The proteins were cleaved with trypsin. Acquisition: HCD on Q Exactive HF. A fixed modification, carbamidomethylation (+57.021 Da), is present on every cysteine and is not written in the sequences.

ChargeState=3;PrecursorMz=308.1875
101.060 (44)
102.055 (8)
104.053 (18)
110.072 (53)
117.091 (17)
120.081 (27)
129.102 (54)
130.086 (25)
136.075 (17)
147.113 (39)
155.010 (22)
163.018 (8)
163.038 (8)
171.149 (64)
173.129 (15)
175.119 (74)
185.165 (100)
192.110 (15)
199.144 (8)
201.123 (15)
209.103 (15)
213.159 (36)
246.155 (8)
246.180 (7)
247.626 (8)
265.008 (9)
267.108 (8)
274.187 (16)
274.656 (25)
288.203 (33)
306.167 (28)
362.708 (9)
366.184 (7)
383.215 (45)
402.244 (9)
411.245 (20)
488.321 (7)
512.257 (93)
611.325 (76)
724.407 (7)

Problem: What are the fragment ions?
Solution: 102.055 = Imm-E, 110.072 = Imm-H, 171.149 = a2, 175.119 = y1, 185.165 = internal-VL-CO, 192.110 = y3^2, 199.144 = b2, 209.103 = internal-HA, 213.159 = internal-VL, 246.155 = y2, 247.626 = y4-H2O^2, 267.108 = internal-EH, 306.167 = y5^2, 362.708 = y6^2, 366.184 = y3-NH3, 383.215 = y3, 512.257 = y4, 611.325 = y5, 724.407 = y6

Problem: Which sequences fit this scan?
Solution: VVLVEHAR (0.99)

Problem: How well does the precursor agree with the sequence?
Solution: The calculated value is m/z 308.1871, and the resulting error is +1.2 ppm.

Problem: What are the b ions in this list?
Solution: b2.